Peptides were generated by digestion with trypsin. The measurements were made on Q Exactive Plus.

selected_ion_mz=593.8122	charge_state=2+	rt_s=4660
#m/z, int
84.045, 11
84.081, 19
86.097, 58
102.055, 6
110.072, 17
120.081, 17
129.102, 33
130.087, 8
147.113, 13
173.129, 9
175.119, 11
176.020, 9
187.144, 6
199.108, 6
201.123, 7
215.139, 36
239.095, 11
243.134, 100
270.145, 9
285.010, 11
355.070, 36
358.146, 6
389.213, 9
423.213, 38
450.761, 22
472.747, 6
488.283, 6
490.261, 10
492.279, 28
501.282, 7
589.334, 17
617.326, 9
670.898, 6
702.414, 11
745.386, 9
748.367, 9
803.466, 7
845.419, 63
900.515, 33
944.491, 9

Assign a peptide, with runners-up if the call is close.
{"LEVPMEVNQK": 0.99}

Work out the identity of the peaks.
147.113 is y1, 389.213 is y3, 488.283 is y4, 617.326 is y5, 748.367 is y6, 845.419 is y7, 423.213 is y7++, 944.491 is y8, 472.747 is y8++, 243.134 is b2, 129.102 is y1-H2O, 130.087 is y1-NH3, 215.139 is a2, 358.146 is internal PME, 84.045 is immonium E-H2O, 84.081 is immonium K-NH3, 86.097 is immonium L/I, 102.055 is immonium E

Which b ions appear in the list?
b2.

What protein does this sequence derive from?
Basal cell adhesion molecule (Bcam, Q9R069, Mus musculus), residues 185 to 194.